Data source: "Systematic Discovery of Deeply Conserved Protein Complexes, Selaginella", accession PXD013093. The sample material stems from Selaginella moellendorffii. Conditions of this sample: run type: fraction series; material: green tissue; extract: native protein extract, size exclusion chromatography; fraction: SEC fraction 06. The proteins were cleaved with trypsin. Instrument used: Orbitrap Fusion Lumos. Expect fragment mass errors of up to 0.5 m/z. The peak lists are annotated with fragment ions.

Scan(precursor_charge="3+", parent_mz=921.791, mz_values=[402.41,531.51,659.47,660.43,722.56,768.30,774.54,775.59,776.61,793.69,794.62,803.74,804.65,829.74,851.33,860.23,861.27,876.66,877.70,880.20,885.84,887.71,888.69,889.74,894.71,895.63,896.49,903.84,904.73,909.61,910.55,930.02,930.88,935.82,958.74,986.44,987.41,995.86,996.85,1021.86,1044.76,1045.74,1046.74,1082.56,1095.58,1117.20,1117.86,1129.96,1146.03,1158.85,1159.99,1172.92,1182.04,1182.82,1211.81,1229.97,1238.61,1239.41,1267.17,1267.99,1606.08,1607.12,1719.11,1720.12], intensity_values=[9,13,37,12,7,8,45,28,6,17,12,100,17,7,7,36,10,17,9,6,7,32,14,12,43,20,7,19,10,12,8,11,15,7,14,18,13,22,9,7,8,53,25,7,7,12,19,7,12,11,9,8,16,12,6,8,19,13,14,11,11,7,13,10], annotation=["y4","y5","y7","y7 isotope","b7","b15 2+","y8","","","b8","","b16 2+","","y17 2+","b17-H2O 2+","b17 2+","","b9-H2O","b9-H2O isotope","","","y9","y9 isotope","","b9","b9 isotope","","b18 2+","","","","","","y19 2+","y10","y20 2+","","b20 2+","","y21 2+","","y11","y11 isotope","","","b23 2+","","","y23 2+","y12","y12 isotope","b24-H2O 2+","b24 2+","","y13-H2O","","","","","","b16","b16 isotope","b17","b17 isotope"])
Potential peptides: {"GIGFVTFATPDEANNAISALDGAELGGR": 0.99}
Modifications: none
Elemental formula: C120H187N33O42
Bond coverage: 14 of 27
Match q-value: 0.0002
From protein: RRM domain-containing protein (SELMODRAFT_15428, D8QNN8)
Residues: 160-187
Neutral mass: 2762.351 Da
Residues whose order the peaks leave open: G1-V5, T6-F7, P10-D11, E12-N15, G22-A23, L25-R28